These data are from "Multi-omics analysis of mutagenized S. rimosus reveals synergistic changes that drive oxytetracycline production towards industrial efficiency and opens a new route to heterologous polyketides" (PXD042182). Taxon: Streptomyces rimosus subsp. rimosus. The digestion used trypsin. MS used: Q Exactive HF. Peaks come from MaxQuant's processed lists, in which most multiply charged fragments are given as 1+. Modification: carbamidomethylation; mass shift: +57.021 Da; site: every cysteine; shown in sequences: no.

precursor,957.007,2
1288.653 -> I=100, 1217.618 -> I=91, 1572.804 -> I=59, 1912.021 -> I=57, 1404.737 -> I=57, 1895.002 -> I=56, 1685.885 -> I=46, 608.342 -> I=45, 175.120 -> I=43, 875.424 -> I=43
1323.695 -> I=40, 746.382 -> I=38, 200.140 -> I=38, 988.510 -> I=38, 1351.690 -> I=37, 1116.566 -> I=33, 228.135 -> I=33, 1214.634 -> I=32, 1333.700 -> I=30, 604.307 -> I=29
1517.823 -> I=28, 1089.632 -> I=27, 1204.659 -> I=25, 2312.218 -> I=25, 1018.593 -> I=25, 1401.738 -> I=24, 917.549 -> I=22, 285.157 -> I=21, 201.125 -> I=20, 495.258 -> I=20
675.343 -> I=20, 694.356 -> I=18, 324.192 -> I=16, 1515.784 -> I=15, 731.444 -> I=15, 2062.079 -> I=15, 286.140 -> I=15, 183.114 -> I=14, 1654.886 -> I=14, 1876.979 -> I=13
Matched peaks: 175.120 = y1 +R; 604.307 = y6; 675.343 = y7 +A; 746.382 = y8 +A; 875.424 = y9 +E; 988.510 = y10 +L; 1116.566 = y11 +Q; 1217.618 = y12 +T; 1288.653 = y13 +A; 1401.738 = y14 +L; 1515.784 = y15 +N; 1572.804 = y16 +G; 1685.885 = y17 +L; 228.135 = b2 +QV; 324.192 = b3-NH3; 495.258 = b5-NH3; 608.342 = b6-NH3; 200.140 = a2; 285.157 = int(LGN); 286.140 = int(GLD)
Assignment: QVLGNLATQLEAAGSGLDR
Confidence: 99%
PTMs: none | Elemental formula: C80H137N25O29 | Matched intensity: 57% | Bonds covered: 13 of 18 | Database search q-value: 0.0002 | Protein match: Enamine/imine deaminase (yabJ1, A0ABY3YY38) | Location: 55-73 | Protein's organism: Streptomyces rimosus | Measured neutral mass: 1911.999 Da | Stretches of unproven order: Q1-V2, G14-D18